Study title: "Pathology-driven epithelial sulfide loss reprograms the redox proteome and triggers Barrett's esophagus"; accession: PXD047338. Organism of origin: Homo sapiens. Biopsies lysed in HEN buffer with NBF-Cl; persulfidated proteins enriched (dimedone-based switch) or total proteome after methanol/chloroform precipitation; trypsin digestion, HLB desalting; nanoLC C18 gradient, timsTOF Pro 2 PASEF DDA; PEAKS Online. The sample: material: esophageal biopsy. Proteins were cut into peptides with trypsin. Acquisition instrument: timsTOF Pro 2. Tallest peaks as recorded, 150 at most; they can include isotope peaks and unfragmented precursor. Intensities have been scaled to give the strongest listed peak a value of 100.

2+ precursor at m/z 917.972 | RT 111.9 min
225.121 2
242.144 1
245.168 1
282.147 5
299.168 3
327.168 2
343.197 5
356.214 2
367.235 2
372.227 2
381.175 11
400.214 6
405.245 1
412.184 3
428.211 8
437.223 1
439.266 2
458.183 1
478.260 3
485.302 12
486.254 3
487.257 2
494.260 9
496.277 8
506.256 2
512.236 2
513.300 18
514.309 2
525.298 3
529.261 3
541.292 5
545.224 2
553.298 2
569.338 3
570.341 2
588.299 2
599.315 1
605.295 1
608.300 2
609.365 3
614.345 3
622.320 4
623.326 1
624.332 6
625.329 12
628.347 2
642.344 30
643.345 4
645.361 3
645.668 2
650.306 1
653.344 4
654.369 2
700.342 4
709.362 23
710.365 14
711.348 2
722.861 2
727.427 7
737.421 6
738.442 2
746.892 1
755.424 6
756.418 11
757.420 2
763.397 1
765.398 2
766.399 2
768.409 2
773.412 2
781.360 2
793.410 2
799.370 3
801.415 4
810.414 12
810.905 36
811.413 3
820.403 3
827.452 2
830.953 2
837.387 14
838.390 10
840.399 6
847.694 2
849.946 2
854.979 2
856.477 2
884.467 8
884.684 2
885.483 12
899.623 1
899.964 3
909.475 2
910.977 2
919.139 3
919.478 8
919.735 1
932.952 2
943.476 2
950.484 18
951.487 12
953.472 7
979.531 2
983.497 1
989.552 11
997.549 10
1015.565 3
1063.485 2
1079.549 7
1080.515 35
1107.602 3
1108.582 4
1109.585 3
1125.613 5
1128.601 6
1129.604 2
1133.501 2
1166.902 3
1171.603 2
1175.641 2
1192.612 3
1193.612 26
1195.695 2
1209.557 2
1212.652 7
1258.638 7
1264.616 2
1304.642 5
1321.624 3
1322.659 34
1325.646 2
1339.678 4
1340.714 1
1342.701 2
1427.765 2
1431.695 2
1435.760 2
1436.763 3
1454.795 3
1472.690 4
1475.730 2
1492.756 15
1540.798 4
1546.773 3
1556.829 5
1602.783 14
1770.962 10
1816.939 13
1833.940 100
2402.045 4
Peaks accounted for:
y3 +SM(+15.99)K: 381.175
y4 +L: 494.260
y5 +Q: 622.320
y6 +S: 709.362
y9 +ELQ(+0.98): 1080.515
y10 +I: 1193.612
y11 +E: 1322.659
y13 +GL: 1492.756
y13 2+: 746.892
y14 2+ +Q: 810.905
b3 +TLQ: 343.197
b4 +G: 400.214
b5 +L: 513.300
b6 +E: 642.344
b7 +I: 755.424
b8 +E: 884.467
b9 +L: 997.549
b13: 1454.795
y5-NH3: 605.295
y9-NH3: 1063.485
y10-CH4SO: 1129.604
y10-H2O 2+: 588.299
y11-CH4SO: 1258.638
y11-H2O: 1304.642
y13-NH3: 1475.730
y14-H2O: 1602.783
b5-NH3: 496.277
b6-H2O: 624.332
b6-NH3: 625.329
b7-H2O: 737.421
b9-H2O: 979.531
b10-H2O: 1108.582
b13-H2O: 1436.763
a5: 485.302
a6: 614.345
a7: 727.427
a8: 856.477
parent-NH3 2+: 909.475
internal LQG: 299.168
internal LEI: 356.214
internal QGLE: 428.211
y5 iso1: 623.326
b6 iso1: 643.345
y6 iso1: 710.365
y14 2+ iso1: 811.413
b10-H2O iso1: 1109.585
Peptide matches:
  TLQGLEIELQ(+0.98)SQLSM(+15.99)K (0.95)
Modified residues: deamidation on Q10 and oxidation on M15; Formula: C78H135N19O29S; Monoisotopic mass: 1833.9394 Da; Matched intensity: 47%